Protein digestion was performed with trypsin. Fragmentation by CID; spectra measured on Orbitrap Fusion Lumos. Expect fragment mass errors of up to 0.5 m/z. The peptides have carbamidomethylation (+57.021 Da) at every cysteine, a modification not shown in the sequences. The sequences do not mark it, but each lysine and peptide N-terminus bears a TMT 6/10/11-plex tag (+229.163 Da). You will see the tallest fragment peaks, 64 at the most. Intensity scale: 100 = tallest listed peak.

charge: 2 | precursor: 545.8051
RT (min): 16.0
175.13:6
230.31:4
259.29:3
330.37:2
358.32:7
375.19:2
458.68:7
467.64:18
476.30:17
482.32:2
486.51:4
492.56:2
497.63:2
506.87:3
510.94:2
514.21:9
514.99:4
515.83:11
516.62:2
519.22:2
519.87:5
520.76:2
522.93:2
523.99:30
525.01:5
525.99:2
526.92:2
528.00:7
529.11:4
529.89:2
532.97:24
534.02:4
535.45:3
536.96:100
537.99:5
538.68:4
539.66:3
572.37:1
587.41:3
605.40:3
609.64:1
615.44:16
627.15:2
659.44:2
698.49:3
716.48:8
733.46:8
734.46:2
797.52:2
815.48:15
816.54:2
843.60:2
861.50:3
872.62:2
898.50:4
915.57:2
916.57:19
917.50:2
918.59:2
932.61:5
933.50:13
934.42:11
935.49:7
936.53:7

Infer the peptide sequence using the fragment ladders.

Taking the precursor at m/z 545.8051 with its charge of 2+, we get a neutral mass of 1089.596 Da.

Stepping through the y ions from the C-terminus, beginning from water plus a proton (19.018):
y1 175.13: +156.11 = R
y? 476.30: +301.17 = a gap that fits D + W (order open)
y? 605.40: +129.10 = E
y? 733.46: +128.06 = Q
The gap from the last y ion to the whole peptide (MH+) is 357.14, which corresponds to Q with the terminal +229.16

b ions in order from the N-terminus, measured from a proton (1.007):
b? 615.44: +614.43 = an unread stretch
b? 716.48: +101.04 = T
b? 815.48: +99.00 = V
b? 916.57: +101.09 = T
Spacing between the final b ion and MH+ minus water: 156.02 = R

The matched sequence, QQETVTR, has a theoretical mass of 1089.598 Da.

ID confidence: 99%
Fragment assignments:
m/z 175.13: y1
m/z 476.30: y4
m/z 605.40: y5
m/z 733.46: y6
m/z 615.44: b3
m/z 716.48: b4
m/z 815.48: b5
m/z 916.57: b6
m/z 259.29: y2-NH3
m/z 698.49: b4-H2O
m/z 797.52: b5-H2O
m/z 898.50: b6-H2O
m/z 330.37: a1
m/z 536.96: precursor-H2O^2+
m/z 734.46: y6 M+1
m/z 816.54: b5 M+1
m/z 917.50: b6 M+1